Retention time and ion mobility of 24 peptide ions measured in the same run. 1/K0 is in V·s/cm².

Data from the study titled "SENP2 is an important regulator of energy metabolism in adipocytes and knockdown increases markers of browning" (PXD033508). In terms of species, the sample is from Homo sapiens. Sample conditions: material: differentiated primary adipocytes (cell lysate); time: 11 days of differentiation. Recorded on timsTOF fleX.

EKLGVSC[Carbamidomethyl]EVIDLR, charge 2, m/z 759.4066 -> 1/K0 1.017, RT 32.2 min
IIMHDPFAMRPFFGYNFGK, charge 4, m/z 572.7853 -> 1/K0 0.866, RT 63.7 min
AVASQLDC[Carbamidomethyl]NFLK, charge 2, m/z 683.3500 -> 1/K0 0.946, RT 35.4 min
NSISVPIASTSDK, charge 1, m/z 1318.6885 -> 1/K0 1.541, RT 19.7 min
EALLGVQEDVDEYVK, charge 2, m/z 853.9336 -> 1/K0 1.090, RT 49.9 min
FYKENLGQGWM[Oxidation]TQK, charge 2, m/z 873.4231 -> 1/K0 1.072, RT 22.4 min
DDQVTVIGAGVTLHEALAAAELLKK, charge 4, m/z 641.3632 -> 1/K0 0.896, RT 78.2 min
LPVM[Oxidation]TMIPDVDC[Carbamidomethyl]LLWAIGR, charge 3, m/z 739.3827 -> 1/K0 0.956, RT 80.5 min
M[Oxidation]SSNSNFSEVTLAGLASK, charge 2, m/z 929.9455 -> 1/K0 1.111, RT 44.5 min
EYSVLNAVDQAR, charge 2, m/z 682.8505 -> 1/K0 0.938, RT 36.5 min
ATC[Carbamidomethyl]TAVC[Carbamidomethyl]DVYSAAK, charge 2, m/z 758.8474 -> 1/K0 1.000, RT 20.7 min
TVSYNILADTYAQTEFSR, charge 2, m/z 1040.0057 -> 1/K0 1.177, RT 57.0 min
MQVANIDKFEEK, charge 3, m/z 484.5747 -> 1/K0 0.785, RT 23.3 min
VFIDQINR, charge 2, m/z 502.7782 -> 1/K0 0.841, RT 23.7 min
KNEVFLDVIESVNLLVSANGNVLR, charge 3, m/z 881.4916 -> 1/K0 0.991, RT 80.6 min
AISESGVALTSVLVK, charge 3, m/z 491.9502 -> 1/K0 0.809, RT 46.6 min
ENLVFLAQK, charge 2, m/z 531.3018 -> 1/K0 0.847, RT 35.8 min
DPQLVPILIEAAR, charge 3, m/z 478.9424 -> 1/K0 0.773, RT 67.5 min
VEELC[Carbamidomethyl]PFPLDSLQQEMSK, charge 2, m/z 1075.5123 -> 1/K0 1.183, RT 65.6 min
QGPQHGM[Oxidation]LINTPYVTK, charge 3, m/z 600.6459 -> 1/K0 0.849, RT 18.9 min
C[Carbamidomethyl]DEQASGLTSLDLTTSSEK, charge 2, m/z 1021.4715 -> 1/K0 1.141, RT 33.2 min
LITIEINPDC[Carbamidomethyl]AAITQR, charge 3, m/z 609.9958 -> 1/K0 0.870, RT 48.2 min
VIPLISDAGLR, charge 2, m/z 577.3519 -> 1/K0 0.891, RT 47.2 min
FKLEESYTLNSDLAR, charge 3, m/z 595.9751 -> 1/K0 0.829, RT 37.2 min